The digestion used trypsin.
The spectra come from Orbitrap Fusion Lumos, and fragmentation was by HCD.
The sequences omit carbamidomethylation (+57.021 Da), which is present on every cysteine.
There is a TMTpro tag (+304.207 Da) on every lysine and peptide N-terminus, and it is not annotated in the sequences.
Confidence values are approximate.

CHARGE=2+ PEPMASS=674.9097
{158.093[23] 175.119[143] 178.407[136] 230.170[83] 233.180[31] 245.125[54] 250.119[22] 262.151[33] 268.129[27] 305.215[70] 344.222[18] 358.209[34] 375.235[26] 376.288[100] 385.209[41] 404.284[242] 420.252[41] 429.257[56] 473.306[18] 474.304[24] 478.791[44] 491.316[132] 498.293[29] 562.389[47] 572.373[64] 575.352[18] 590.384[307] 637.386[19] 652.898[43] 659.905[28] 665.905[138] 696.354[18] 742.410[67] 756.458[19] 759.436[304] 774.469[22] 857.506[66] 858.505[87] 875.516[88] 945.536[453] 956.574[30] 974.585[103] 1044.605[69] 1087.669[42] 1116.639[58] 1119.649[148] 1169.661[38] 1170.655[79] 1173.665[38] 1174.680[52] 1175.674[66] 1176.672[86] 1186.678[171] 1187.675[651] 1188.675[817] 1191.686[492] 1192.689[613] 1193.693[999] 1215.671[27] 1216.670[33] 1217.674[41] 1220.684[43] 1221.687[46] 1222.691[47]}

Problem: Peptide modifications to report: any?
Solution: Nope.

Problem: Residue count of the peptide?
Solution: Peptide length = 10 residues.

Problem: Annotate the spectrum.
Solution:
  158.093 y1-NH3
  175.119 y1
  245.125 y2-NH3
  262.151 y2
  305.215 intact tag
  358.209 y3-NH3
  375.235 y3
  376.288 a1
  385.209 internal-VPST
  404.284 b1
  473.306 b2-H2O
  474.304 y4
  491.316 b2
  498.293 internal-PSTVI
  562.389 a3
  572.373 b3-H2O
  575.352 y5
  590.384 b3
  665.905 parent-H2O 2+
  742.410 y7-NH3
  756.458 b5-H2O
  759.436 y7
  774.469 b5
  857.506 b6-H2O
  858.505 y8
  875.516 b6
  945.536 y9
  956.574 b7-H2O
  974.585 b7
  1087.669 b8

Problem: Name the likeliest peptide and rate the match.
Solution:
  VSVPSTVISR (99%)

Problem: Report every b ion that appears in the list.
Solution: b1, b2, b3, b5, b6, b7 and b8.

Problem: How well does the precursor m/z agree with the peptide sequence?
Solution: From the calculated m/z, 674.9096, an error of +0.1 ppm follows.